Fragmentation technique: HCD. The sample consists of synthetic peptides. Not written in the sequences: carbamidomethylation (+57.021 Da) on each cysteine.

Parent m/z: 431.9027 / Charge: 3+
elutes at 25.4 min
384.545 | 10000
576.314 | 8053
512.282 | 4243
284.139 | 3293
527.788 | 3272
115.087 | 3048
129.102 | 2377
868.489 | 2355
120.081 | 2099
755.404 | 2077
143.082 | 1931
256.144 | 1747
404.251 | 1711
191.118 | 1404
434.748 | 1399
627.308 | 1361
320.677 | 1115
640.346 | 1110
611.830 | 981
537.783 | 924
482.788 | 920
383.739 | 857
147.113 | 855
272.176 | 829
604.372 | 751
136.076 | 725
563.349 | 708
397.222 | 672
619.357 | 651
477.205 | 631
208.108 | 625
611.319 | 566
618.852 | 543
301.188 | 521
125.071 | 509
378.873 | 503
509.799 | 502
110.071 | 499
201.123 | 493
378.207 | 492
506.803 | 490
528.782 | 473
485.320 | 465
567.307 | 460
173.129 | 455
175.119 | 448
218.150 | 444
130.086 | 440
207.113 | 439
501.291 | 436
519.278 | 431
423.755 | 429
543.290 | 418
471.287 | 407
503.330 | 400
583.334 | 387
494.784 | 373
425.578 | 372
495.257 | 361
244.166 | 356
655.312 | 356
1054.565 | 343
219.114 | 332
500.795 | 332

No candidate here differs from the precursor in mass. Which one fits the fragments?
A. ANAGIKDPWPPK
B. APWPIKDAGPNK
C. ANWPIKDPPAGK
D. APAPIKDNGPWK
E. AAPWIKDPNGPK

Option: E; peptide: AAPWIKDPNGPK.

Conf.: very high, 99%
Interpreted peaks:
384.55: y10+++
576.31: y10++
512.28: y5
284.14: internal PW
527.79: y9++
115.09: a2
129.10: y1-H2O
868.49: y8
755.40: y7
143.08: b2
256.14: internal PW-CO
434.75: y8++
627.31: y6
640.35: internal PWIKD
611.83: y11++
147.11: y1
397.22: y4-H2O
301.19: y3
125.07: b2-H2O
378.21: y7++
567.31: y10-H2O++
130.09: y1-NH3
519.28: y9-NH3++
543.29: internal WIKD
495.26: y5-NH3
244.17: y2
1054.57: y9